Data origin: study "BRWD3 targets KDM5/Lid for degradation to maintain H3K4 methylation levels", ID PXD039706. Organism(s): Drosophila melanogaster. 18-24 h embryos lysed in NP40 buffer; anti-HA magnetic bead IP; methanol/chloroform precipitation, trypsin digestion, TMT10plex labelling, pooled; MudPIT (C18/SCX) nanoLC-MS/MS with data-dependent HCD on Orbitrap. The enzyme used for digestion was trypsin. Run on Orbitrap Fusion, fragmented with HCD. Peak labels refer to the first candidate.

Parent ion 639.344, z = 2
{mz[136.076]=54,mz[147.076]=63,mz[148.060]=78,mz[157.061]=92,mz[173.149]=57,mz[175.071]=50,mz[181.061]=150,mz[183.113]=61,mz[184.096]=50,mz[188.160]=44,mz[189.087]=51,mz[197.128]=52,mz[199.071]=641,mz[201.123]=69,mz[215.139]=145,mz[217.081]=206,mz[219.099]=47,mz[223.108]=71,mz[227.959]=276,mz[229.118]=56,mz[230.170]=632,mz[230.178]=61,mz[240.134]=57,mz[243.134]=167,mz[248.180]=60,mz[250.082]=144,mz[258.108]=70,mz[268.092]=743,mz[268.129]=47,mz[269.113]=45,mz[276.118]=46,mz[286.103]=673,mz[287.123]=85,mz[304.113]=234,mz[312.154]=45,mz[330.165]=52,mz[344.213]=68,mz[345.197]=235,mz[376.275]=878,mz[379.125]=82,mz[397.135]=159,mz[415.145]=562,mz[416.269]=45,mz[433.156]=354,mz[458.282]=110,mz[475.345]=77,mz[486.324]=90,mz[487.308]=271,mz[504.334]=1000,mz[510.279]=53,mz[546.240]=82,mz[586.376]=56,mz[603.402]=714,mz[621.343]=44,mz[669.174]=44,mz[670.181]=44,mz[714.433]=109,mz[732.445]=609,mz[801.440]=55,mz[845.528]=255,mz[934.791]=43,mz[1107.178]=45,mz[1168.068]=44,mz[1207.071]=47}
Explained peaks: 376.275 y1 +K(+229.16), 504.334 y2 +Q, 603.402 y3 +V, 732.445 y4 +E, 845.528 y5 +L, 217.081 b2 +(+42.01)-SS, 304.113 b3 +S, 433.156 b4 +E, 546.240 b5 +L, 486.324 y2-H2O, 487.308 y2-NH3, 586.376 y3-NH3, 714.433 y4-H2O, 199.071 b2-H2O, 286.103 b3-H2O, 415.145 b4-H2O, 189.087 a2, 276.118 a3, 147.076 int SS-CO, 157.061 int SS-H2O, 175.071 int SS, 201.123 int EV-CO, 215.139 int EL-CO, 229.118 int EV, 243.134 int EL, 312.154 int SEL-H2O, 330.165 int SEL, 230.170 tag ion
Proposed peptide: (+42.01)-SSSELEVQK(+229.16)
ID confidence: 99%
Also possible: none
Modifications: acetylation on the N-terminus and a TMT 6/10/11-plex tag on K9; Elemental formula: C51[13C]4H93N12[15N]O21; Theoretical neutral mass: 1276.6714 Da; Protein's organism: Drosophila melanogaster; Observed mass: 1276.673 Da